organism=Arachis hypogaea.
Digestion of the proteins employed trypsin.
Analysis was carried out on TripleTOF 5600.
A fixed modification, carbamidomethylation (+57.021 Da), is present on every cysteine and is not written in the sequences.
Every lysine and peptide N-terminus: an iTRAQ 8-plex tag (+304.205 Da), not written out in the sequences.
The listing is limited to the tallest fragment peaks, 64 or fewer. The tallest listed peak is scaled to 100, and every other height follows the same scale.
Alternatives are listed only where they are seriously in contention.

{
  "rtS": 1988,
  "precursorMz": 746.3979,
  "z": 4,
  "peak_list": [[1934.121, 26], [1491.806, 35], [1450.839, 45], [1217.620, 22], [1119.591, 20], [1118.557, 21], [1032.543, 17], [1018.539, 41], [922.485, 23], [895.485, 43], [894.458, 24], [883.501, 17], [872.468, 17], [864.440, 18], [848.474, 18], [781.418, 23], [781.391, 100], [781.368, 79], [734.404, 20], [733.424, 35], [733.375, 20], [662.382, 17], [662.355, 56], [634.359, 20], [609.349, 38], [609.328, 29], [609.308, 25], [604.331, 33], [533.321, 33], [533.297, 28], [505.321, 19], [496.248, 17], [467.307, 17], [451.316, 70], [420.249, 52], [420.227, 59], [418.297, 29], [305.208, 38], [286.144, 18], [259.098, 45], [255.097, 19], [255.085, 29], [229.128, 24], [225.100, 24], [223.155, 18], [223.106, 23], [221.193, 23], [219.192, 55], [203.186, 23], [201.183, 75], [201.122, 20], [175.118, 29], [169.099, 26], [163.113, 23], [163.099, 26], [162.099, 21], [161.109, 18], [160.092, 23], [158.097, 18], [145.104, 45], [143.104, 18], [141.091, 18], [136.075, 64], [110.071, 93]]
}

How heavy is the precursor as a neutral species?
Computed: 2981.562 Da. Method: (m/z − 1.00728) × 4.

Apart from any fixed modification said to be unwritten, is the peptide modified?
No modifications to list.

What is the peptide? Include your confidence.
1. DIEALGDKPAFVSHIGDISYAR - 98%

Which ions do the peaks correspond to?
y1	175.118
y4	496.248
y5	609.328
y7	781.391
y8	894.458
y10	1118.557
y11	1217.620
y11^2+	609.308
b2	533.321
b3	662.355
b7	1018.539
b8	1450.839
b11^2+	883.501
y2-NH3	229.128
b13-H2O	1934.121
a2	505.321
a3	634.359
p^2+	1491.806
imm(H)	110.071
imm(Y)	136.075
whole tag	305.208